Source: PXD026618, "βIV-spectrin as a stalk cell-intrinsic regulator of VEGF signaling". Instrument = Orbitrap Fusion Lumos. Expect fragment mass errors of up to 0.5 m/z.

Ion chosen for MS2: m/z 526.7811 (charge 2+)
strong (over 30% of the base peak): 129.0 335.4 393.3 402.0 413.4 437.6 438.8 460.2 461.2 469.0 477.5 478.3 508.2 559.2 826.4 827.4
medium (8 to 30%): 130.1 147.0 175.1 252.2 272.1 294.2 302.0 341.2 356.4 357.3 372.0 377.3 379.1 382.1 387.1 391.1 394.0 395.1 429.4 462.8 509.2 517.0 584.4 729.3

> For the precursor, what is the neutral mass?
1051.548 Da; that is (m/z − 1.00728) times 2.

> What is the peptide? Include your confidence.
KPGIVS[+79.9663]PFK, 0.99

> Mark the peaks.
129.0	y1-H2O
147.0	y1
294.2	y2
379.1	b4-NH3
391.1	y3
460.2	y4-H3PO4
462.8	y8 2+
477.5	prec-H3PO4 2+
559.2	y5-H3PO4
729.3	y7-H3PO4
826.4	y8-H3PO4
827.4	y7

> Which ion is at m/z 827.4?
The peak at m/z 827.4 is the ion y7, which here means the last 7 residues (GIVSPFK), charge 1+.

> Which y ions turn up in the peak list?
y1, y2, y3, y7 and y8.

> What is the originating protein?
Cerebral cavernous malformations protein 2 homolog (Ccm2, Q8K2Y9), residues 10 to 18.